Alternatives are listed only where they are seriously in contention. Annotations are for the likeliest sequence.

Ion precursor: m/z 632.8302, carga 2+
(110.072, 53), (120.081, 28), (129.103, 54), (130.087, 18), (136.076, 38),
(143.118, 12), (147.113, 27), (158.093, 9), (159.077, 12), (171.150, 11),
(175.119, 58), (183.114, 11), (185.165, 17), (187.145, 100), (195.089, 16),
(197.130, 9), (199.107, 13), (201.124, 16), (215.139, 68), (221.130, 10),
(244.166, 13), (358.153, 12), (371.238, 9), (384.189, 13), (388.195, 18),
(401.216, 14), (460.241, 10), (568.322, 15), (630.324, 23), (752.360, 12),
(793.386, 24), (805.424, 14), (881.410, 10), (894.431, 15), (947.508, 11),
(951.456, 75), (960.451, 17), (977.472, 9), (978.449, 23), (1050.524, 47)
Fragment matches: 175.119 -> y1 +R, 401.216 -> y3 +PE, 630.324 -> y5 +TQ, 793.386 -> y6 +Y, 894.431 -> y7 +T, 951.456 -> y8 +G, 1050.524 -> y9 +V, 215.139 -> b2 +TL, 158.093 -> y1-NH3, 384.189 -> y3-NH3, 388.195 -> y6-H2O++, 197.130 -> b2-H2O, 187.145 -> a2, 159.077 -> internal-GT, 136.076 -> immonium Y
Interpretation: TLVGTYTQPER
Chance of being right: 0.99
Calculated mass: 1263.6459 Da; Matched intensity: 54%; Neutral mass: 1263.646 Da; Order taken from the database: T1-L2, T7-Q8, P9-E10

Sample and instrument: The peptides result from digestion with trypsin. Precursor fragmentation: HCD.